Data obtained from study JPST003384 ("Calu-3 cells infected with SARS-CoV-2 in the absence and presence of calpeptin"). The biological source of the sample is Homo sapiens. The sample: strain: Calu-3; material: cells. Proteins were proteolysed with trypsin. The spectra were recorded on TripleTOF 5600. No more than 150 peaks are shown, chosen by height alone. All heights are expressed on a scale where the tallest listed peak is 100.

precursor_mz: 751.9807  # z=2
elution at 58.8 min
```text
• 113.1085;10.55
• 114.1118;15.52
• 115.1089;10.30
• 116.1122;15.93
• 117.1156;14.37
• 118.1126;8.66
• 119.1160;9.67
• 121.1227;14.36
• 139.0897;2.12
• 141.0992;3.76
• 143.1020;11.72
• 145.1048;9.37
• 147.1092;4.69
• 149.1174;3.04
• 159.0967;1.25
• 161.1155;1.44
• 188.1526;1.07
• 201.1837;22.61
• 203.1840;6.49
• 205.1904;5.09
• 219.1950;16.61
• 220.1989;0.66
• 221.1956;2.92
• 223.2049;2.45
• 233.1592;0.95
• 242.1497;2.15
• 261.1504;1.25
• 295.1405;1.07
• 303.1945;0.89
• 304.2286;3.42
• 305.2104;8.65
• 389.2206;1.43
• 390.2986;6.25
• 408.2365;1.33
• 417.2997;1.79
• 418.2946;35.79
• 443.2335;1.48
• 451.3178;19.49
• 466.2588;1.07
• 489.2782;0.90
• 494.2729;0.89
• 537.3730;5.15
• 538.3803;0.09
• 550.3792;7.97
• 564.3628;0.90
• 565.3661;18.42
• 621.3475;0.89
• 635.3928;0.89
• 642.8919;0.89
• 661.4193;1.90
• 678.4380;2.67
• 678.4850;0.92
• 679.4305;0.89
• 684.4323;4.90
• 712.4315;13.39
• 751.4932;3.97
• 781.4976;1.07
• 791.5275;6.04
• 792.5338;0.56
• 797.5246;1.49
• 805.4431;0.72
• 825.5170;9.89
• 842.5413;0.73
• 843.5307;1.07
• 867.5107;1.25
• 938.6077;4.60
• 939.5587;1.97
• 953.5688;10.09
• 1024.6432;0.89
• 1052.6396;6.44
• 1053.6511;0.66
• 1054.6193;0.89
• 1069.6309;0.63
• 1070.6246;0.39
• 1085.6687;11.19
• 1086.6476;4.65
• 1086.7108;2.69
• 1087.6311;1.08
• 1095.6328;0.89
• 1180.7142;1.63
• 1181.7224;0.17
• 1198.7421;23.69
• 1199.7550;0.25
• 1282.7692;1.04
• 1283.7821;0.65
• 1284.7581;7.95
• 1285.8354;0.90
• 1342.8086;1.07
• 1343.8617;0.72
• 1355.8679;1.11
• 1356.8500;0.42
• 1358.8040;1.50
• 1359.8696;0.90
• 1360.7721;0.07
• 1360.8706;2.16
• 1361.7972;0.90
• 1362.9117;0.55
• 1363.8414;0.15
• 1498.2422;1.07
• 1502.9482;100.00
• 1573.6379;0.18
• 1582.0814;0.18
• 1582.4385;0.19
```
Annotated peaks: prec+ at 1502.9482, b1+ at 418.2946, y1+ at 451.3178, b2+ at 565.3661, reporter ion at 116.1122, reporter ion at 114.1118, reporter ion at 117.1156, reporter ion at 121.1227, b3+ at 712.4315, y6+ at 1085.6687, reporter ion at 113.1085, reporter ion at 115.1089, b5+ at 953.5688, b4+ at 825.5170, reporter ion at 119.1160, reporter ion at 118.1126, cleaved tag at 305.2104, y2+ at 550.3792, b6+ at 1052.6396, a1+ at 390.2986, y4+ at 791.5275, a2+ at 537.3730, a3+ at 684.4323, y5+ at 938.6077, y3+ at 678.4380, y3-NH3+ at 661.4193, a4+ at 797.5246, internal-FLQ at 389.2206, a6+ at 1024.6432, b6+ 13C at 1053.6511, y4+ 13C at 792.5338, a2+ 13C at 538.3803
Proposed sequence: (+304.21)-LFFLQVK(+304.21), 0.99
Chemical formula: C60[13C]14H119N15[15N]2O15
Calculated monoisotopic mass: 1501.9482 Da
Explained intensity: 67%
Cleavages seen: 6 of 6
Observed mass: 1501.947 Da
Order not shown by the fragments: none